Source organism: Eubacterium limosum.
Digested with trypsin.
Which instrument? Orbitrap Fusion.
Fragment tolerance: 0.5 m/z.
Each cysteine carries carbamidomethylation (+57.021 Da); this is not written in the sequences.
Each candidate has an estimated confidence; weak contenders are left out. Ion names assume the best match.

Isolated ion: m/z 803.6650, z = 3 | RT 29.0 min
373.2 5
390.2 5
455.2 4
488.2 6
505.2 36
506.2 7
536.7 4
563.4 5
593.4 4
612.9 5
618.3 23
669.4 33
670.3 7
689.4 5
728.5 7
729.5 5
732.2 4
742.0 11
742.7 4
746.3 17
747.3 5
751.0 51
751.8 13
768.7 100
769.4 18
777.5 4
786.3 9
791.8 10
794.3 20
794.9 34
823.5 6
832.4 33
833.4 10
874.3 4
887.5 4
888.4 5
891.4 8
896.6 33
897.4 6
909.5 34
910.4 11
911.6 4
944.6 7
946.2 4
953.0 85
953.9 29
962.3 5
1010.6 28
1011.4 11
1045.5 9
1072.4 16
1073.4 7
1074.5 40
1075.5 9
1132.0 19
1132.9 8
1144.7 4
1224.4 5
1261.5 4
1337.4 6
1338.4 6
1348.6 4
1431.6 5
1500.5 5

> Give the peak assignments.
m/z 390.2: y3+ +QDK
m/z 505.2: y4+ +D
m/z 618.3: y5+ +L
m/z 746.3: y6+ +Q
m/z 909.5: y7+ +Y
m/z 455.2: y7++
m/z 1072.4: y8+ +Y
m/z 536.7: y8++
m/z 593.4: y9++ +L
m/z 732.2: y11++ +YD
m/z 786.3: b7+
m/z 946.2: b8+ +C
m/z 1224.4: b10+ +YD
m/z 612.9: b10++
m/z 1337.4: b11+ +L
m/z 669.4: b11++
m/z 1500.5: b12+ +Y
m/z 751.0: b12++
m/z 832.4: b13++ +Y
m/z 896.6: b14++ +Q
m/z 953.0: b15++ +L
m/z 1010.6: b16++ +D
m/z 1074.5: b17++ +Q
m/z 1132.0: b18++ +D
m/z 373.2: y3-NH3+
m/z 488.2: y4-NH3+
m/z 891.4: y7-H2O+
m/z 742.0: b12-H2O++
m/z 823.5: b13-H2O++
m/z 506.2: y4+ isotope
m/z 747.3: y6+ isotope
m/z 910.4: y7+ isotope
m/z 1073.4: y8+ isotope

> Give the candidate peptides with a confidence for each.
HGCSSEQCYDLYYQLDQDK
Estimated probability: 0.99

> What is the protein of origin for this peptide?
ATP-binding protein (B2M23_11785, A0AAC9QUU1), residues 66 to 84; it is shared, with other genes numbering 1.

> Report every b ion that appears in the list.
b7, b8, b10, b11, b12, b13, b14, b15, b16, b17 and b18.